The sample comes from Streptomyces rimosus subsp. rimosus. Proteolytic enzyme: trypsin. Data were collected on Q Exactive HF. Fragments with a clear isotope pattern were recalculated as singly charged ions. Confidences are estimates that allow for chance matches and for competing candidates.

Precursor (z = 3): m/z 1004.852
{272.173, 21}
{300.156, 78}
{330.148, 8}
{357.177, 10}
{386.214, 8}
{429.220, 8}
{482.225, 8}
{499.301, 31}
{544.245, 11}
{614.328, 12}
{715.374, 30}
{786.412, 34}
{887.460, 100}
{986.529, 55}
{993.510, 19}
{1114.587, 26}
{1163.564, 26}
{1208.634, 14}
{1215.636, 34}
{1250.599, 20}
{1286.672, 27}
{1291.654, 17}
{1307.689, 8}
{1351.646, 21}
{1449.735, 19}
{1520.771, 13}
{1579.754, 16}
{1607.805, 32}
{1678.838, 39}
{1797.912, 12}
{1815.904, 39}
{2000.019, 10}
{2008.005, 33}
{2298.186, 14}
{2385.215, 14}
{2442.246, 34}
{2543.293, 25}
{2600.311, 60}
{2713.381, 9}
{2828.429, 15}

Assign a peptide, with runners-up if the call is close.
ALDLGTGSGIQALHASAYATQVTATDLNPR (99%)

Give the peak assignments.
887.460 -> y8, 300.156 -> b3, 2600.311 -> y26, 986.529 -> y9, 1678.838 -> y16, 1815.904 -> y17, 1215.636 -> y11, 786.412 -> y7, 2442.246 -> y24, 1607.805 -> y15, 499.301 -> y4, 1286.672 -> y12, 1114.587 -> y10, 2543.293 -> y25, 272.173 -> y2, 1449.735 -> y13, 1291.654 -> y26-H2O²⁺, 2828.429 -> y28, 2385.215 -> y23, 2298.186 -> b24, 1520.771 -> y14, 1797.912 -> b19, 614.328 -> y5, 2000.019 -> y19, 2713.381 -> y27, 386.214 -> y3

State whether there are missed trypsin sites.
Count: 0.

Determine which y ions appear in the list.
y2, y3, y4, y5, y7, y8, y9, y10, y11, y12, y13, y14, y15, y16, y17, y19, y23, y24, y25, y26, y27 and y28.

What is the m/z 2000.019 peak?
That's y19 at m/z 2000.019, in other words the last 19 residues (ALHASAYATQVTATDLNPR), charge 1+.